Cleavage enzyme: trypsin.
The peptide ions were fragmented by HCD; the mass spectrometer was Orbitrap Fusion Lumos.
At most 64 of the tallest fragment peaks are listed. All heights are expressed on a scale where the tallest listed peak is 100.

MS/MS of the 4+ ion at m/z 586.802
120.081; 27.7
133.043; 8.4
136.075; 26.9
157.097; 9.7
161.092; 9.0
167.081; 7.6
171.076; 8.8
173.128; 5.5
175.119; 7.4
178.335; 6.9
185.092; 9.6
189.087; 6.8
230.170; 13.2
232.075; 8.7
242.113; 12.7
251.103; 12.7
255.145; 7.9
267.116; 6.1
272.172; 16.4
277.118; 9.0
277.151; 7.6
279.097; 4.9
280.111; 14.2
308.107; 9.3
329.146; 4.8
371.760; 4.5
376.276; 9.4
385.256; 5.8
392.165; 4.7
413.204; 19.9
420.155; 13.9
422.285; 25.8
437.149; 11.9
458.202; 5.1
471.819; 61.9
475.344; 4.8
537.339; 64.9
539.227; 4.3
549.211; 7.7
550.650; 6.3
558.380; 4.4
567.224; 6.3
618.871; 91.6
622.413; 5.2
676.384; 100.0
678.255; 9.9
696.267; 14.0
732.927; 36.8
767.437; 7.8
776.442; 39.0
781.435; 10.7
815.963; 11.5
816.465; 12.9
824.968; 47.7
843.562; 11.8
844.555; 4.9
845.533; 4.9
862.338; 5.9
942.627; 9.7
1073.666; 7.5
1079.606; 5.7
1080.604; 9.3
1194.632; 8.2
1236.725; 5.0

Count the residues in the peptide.
It contains 18 residues.

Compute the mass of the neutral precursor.
M = (m/z − 1.00728) × 4 = 2343.179 Da.

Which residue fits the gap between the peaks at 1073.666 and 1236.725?
The interval measures 163.059 and matches tyrosine (Y), residue mass 163.063.

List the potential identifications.
TSAC[Carbamidomethyl]FEPSLDYMVTK[TMT6plex]IPR
Confidence: almost certain
Runners-up: none in contention

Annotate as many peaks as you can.
F immonium 120.081
C(cam) immonium 133.043
Y immonium 136.075
int. PS-CO 157.097
a2+ 161.092
int. PS-H2O 167.081
b2-H2O+ 171.076
y1+ 175.119
int. PS 185.092
b2+ 189.087
whole tag 230.170
int. AC[Carbamidomethyl] 232.075
b3-H2O+ 242.113
int. DY-CO 251.103
y2-NH3+ 255.145
y2+ 272.172
int. FE 277.118
int. DY 279.097
int. C[Carbamidomethyl]F-CO 280.111
int. C[Carbamidomethyl]F 308.107
y4++ 371.760
y3+ 385.256
int. PSLD 413.204
b4+ 420.155
y5++ 422.285
int. C[Carbamidomethyl]FE 437.149
y6++ 471.819
y7++ 537.339
a5+ 539.227
b5-H2O+ 549.211
int. VTK[TMT6plex] 558.380
b5+ 567.224
y8++ 618.871
y9++ 676.384
b6-H2O+ 678.255
b6+ 696.267
y10++ 732.927
y11-H2O++ 767.437
y11++ 776.442
y12-H2O++ 815.963
y12-H2O++ isotope 816.465
y12++ 824.968
y5+ 843.562
b8-H2O+ 862.338
y6+ 942.627
y7+ 1073.666
y8+ 1236.725

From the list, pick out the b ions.
b2, b4, b5 and b6.

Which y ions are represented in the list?
y1, y2, y3, y4, y5, y6, y7, y8, y9, y10, y11 and y12.